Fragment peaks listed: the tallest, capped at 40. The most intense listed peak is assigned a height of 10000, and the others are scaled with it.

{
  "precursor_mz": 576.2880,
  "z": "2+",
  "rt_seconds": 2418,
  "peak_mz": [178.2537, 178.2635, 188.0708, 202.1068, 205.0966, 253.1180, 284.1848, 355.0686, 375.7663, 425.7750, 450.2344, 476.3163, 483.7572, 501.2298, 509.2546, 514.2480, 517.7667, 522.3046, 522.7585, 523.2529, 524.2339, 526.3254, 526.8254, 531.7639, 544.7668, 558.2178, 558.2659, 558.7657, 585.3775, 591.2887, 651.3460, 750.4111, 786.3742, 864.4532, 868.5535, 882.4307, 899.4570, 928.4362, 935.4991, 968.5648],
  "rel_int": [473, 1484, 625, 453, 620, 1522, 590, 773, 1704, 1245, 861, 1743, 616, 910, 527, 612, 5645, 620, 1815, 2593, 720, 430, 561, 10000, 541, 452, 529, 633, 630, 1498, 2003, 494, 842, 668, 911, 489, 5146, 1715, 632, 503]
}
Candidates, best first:
1) SEANVERLYA | 99%
Formula: C49H78N14O18 | Monoisotopic mass: 1150.5619 Da | Intensity explained: 52% | Cleavages seen: 8 of 9 | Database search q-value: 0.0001 | Taxon: Homo sapiens | Measured neutral mass: 1150.561 Da | Residues the ladder does not order: S1-E2
Marked peaks: 253.12: y2; 522.30: y4; 651.35: y5; 750.41: y6; 864.45: y7; 935.50: y8; 501.23: b5; 786.37: b7; 899.46: b8; 450.23: b8 2+; 531.76: b9 2+; 882.43: b8-NH3; 522.76: b9-H2O 2+; 523.25: b9-NH3 2+

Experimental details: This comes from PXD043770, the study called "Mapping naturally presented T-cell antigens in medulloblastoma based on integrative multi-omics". This one is from Homo sapiens. Recorded for this sample: material: brain tumor tissue; clinical group: medulloblastoma; extract: HLA class I immunoprecipitation (W6/32). Was there a digestion step? No, the peptides were measured without protease treatment. Tandem mass spectra were obtained on Orbitrap Fusion Lumos by means of CID fragmentation.